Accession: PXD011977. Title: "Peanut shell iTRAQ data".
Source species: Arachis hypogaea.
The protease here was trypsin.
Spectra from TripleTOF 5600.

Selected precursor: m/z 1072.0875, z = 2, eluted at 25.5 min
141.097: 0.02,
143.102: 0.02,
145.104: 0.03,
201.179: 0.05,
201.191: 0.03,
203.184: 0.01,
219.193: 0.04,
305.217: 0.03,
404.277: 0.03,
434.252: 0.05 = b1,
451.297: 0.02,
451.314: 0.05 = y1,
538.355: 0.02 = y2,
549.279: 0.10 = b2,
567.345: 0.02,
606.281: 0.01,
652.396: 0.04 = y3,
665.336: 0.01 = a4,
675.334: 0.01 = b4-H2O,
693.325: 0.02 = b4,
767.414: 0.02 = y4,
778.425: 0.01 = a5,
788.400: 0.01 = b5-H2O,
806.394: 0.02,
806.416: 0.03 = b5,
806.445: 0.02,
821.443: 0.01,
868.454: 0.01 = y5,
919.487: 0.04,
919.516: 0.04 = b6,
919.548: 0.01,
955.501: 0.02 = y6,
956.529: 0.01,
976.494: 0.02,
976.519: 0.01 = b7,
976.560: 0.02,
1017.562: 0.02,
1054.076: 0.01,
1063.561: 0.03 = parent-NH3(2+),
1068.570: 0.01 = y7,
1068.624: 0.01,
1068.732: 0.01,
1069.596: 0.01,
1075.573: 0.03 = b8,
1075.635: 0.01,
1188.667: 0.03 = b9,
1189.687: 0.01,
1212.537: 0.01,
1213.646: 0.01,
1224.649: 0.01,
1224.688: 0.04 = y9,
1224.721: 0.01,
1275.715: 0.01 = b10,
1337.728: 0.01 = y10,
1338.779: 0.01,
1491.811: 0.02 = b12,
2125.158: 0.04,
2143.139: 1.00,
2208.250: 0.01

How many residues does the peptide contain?
The peptide is 15 residues long.

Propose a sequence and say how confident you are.
[iTRAQ8plex]-Q[Deamidated]DGSLIGVLSTDNSK[iTRAQ8plex]
Confidence: 0.99

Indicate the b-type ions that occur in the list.
b1, b2, b4, b5, b6, b7, b8, b9, b10 and b12.

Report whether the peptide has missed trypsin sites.
Missed cleavages: none.

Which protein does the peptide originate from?
Carbamoyl phosphate synthase small chain, chloroplastic (Ahy_A10g048554, A0A445B5D2), residues 172 to 186.

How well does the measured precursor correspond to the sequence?
That is an error of -1.2 ppm, since the calculated m/z is 1072.0888.